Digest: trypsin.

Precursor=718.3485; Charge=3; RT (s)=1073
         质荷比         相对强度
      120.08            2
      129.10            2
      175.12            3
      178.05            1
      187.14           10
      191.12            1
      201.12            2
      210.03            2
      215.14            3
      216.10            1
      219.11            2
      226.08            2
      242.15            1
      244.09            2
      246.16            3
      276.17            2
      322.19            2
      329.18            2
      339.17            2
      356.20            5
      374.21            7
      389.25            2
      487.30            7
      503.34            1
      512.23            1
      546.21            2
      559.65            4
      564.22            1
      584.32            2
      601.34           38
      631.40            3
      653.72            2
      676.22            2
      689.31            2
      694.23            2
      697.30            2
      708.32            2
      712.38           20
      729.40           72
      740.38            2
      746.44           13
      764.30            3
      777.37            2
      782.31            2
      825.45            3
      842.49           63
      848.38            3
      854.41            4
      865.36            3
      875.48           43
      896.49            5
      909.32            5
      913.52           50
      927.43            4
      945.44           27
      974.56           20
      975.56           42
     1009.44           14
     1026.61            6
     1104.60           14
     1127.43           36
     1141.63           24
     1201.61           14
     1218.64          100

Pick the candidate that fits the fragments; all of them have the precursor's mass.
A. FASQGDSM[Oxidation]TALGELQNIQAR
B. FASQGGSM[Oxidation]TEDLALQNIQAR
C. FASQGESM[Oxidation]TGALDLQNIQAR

B, sequence FASQGGSM[Oxidation]TEDLALQNIQAR.

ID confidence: high, 99%
Peak identities: 729.40 [y6] | 842.49 [y7] | 913.52 [y8] | 601.34 [y5] | 1127.43 [b11] | 1141.63 [y10] | 712.38 [y6-17] | 487.30 [y4] | 374.21 [y3] | 1026.61 [y9] | 896.49 [y8-17] | 865.36 [b9-18] | 764.30 [b8-18] | 175.12 [y1] | 246.16 [y2] | 825.45 [y7-17] | 219.11 [b2] | 782.31 [b8] | 120.08 [imm F] | 584.32 [y5-17] | 242.15 [int. LQ] | 191.12 [a2] | 216.10 [int. SQ]